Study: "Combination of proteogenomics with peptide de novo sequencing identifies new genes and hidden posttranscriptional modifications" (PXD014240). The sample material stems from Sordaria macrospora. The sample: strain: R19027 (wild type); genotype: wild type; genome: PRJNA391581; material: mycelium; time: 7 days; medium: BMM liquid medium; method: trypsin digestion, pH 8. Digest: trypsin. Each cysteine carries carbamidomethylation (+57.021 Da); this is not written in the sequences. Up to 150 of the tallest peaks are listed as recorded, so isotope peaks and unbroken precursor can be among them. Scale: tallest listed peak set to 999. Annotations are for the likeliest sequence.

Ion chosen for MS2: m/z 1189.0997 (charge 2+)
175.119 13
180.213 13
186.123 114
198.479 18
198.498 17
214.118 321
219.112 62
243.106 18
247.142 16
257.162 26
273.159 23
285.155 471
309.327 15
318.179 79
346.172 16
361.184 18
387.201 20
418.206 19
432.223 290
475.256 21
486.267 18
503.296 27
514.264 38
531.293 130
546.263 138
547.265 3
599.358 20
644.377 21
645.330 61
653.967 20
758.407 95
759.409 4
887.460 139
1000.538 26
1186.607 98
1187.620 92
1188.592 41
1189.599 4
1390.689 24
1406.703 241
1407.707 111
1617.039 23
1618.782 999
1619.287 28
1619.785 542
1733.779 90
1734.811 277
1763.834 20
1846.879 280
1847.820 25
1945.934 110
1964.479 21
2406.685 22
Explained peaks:
175.119 → y1
418.206 → y3
546.263 → y4
645.330 → y5
758.407 → y6
887.460 → y7
1000.538 → y8
1186.607 → y9
1406.703 → y11
1618.782 → y13
1846.879 → y15
1945.934 → y16
214.118 → b2
285.155 → b3
432.223 → b4
531.293 → b5
644.377 → b6
514.264 → b5-NH3
186.123 → a2
257.162 → a3
503.296 → a5
219.112 → AF internal
247.142 → FV internal
318.179 → VAF internal
475.256 → FVLD internal
547.265 → y4 isotope
759.409 → y6 isotope
1187.620 → y9 isotope
1407.707 → y11 isotope
1619.785 → y13 isotope
Call: NVAFVLDPDGYWIELVQNER (99%)
Elemental formula: C109H161N27O33; Share of listed intensity explained: 85%; Bonds covered: 15 of 19; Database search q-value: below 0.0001; From protein: Lactoylglutathione lyase (SMACR_03451, A0A8S8ZWS3); Residues: 327-346; Species: Sordaria macrospora; Stretches of unproven order: N1-V2, P8-D9, G10-Y11, N18-E19